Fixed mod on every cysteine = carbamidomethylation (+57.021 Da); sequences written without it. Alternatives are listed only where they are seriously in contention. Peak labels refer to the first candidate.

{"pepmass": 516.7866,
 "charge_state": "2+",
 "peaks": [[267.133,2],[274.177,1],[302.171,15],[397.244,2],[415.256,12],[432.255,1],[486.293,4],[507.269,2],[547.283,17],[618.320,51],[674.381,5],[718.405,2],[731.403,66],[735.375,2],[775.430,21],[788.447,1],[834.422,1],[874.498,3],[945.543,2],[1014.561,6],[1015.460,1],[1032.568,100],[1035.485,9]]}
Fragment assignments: 432.255 = y4, 547.283 = y5, 618.320 = y6, 731.403 = y7, 945.543 = y8, 302.171 = b2, 415.256 = b3, 486.293 = b4, 397.244 = b3-H2O, 274.177 = a2, 1032.568 = precursor
Candidate peptides:
1. SK(hib)IADGTVR (90%)
Modifications: hydroxyisobutyrylation on K2
Molecular formula: C43H77N13O16
Intensity explained: 84%
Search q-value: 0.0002
Organism: Mus musculus
Observed mass: 1031.559 Da
Order not fixed by the main ion series: G6-R9

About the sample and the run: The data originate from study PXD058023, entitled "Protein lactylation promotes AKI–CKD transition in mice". Taxonomy: Mus musculus. Conditions of this sample: material: kidney. The peptides come from proteins digested with trypsin. Mass spectrometer used: timsTOF Pro. The peak lists were processed by MaxQuant, which moves fragments of known charge to their 1+ m/z.